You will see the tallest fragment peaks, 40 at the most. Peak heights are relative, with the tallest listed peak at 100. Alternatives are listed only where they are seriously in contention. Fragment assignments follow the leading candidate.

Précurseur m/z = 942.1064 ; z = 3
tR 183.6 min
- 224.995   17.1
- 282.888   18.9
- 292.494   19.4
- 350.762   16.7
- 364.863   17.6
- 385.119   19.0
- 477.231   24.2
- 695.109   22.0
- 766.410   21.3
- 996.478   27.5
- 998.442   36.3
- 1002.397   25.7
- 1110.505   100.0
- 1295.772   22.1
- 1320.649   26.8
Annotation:
477.231,y4
998.442,y9
766.410,b6
996.478,b8
1110.505,b9
1320.649,b11
Proposed peptide: KLYDFVDDNPLVEMFGSDYVNDTK (fairly high)
Elemental formula: C127H186N28O43S; Error: +0.9 ppm; Explained intensity: 57%; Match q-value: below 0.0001; Protein's organism: Chlorobaculum tepidum

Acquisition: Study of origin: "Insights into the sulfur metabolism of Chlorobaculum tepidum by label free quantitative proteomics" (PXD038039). Sample: Chlorobaculum tepidum TLS. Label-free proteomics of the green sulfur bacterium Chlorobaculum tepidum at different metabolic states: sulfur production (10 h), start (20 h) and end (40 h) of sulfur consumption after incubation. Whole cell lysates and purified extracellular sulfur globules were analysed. Recorded for this sample: material: whole cell lysate; time: 40 hours post incubation. The peptides result from digestion with trypsin. Acquired with HCD fragmentation.